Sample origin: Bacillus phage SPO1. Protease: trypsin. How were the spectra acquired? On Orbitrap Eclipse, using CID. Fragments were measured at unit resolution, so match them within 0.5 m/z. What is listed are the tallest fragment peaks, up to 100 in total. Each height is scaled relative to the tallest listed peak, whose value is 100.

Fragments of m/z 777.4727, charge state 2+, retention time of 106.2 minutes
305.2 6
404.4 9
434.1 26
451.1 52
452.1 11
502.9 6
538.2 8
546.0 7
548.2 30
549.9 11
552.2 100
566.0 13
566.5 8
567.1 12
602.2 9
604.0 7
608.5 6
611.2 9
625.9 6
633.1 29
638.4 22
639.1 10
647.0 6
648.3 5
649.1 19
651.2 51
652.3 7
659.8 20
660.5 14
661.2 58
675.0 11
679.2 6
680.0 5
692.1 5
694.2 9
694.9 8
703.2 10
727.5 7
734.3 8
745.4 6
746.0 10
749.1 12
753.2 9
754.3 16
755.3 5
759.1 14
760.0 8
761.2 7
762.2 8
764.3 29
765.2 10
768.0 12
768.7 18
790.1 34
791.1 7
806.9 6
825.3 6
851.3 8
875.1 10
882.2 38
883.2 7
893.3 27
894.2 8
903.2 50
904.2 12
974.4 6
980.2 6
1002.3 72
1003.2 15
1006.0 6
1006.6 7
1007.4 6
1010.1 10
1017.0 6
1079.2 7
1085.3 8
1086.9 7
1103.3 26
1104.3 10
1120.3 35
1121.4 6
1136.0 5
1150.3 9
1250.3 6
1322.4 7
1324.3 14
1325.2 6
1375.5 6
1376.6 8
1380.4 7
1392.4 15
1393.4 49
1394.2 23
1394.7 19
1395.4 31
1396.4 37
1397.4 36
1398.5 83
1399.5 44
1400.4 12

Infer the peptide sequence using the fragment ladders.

The precursor is at m/z 777.4727, its charge is 2+, and its neutral mass is 1552.931 Da.

The y series goes from the C-terminus, and its starting value is water plus a proton (19.018):
y1 451.1: +432.1 = K(+304.21)
y2 552.2: +101.1 = T
y3 651.2: +99.0 = V
y4 764.3: +113.1 = L/I
y5 893.3: +129.0 = E
y6 1006.6: +113.3 = L/I
y7 1120.3: +113.7 = N
Final y -> MH+: 433.6 = E with the terminal +304.21

Take a proton (1.007) as the start and read the b series from the N-terminus:
b1 434.1: +433.1 = E with the terminal +304.21
b2 548.2: +114.1 = N
b3 661.2: +113.0 = L/I
b4 790.1: +128.9 = E
b5 903.2: +113.1 = L/I
b6 1002.3: +99.1 = V
b7 1103.3: +101.0 = T
Last b ion to whole peptide (MH+, less water): 432.6 = K(+304.21)

Assigned peptide [+304.2071]-ENIELVTK[+304.2071], theoretical mass 1552.932 Da. The mass differences alone cannot distinguish L from I.

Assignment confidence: 99%
Fragment matches:
451.1: y1
552.2: y2
651.2: y3
764.3: y4
893.3: y5
1006.6: y6
1120.3: y7
434.1: b1
548.2: b2
661.2: b3
790.1: b4
903.2: b5
1002.3: b6
1103.3: b7
1085.3: b7-H2O
762.2: a4
974.4: a6
633.1: a3 or y3-H2O
452.1: y1 isotope
652.3: y3 isotope
765.2: y4 isotope
791.1: b4 isotope
894.2: y5 isotope
904.2: b5 isotope
1003.2: b6 isotope
1007.4: y6 isotope
1104.3: b7 isotope
1121.4: y7 isotope